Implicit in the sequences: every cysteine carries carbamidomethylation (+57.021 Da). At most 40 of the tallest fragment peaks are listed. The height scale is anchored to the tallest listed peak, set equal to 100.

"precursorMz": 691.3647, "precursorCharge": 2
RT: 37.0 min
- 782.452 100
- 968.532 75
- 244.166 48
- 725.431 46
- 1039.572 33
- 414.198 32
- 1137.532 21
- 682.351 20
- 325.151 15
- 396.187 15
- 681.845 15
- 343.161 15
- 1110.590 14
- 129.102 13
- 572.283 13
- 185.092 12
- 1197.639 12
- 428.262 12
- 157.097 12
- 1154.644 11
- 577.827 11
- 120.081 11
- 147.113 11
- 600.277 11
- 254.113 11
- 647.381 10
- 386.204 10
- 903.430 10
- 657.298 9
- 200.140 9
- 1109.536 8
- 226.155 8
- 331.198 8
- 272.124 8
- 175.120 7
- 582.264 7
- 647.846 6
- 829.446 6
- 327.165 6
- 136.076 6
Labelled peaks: {"y1 +R": 175.120, "y4 +GPV": 428.262, "y7 +PSL": 725.431, "y8 +G": 782.452, "y9 +W": 968.532, "y10 +A": 1039.572, "y12 +SA": 1197.639, "y13^2 +P": 647.846, "b2 +SP": 185.092, "b3 +S": 272.124, "b4 +A": 343.161, "b5 +A": 414.198, "b6 +W": 600.277, "b7 +G": 657.298, "b3-H2O": 254.113, "b4-H2O": 325.151, "b5-H2O": 396.187, "b6-H2O": 582.264, "a2": 157.097, "a5": 386.204, "a6": 572.283, "internal-PSAA": 327.165}
Possible peptides:
  SPSAAWGPSLGPVR - very high, 99%
Formula: C62H96N18O18 | Share of listed intensity explained: 66% | Precursor neutral mass: 1380.715 Da

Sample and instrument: Experimental condition: run type: standard; material: synthetic tryptic peptide pool. Spectra were acquired by HCD fragmentation; the instrument was Orbitrap Fusion ETD. The peptides are synthetic standards.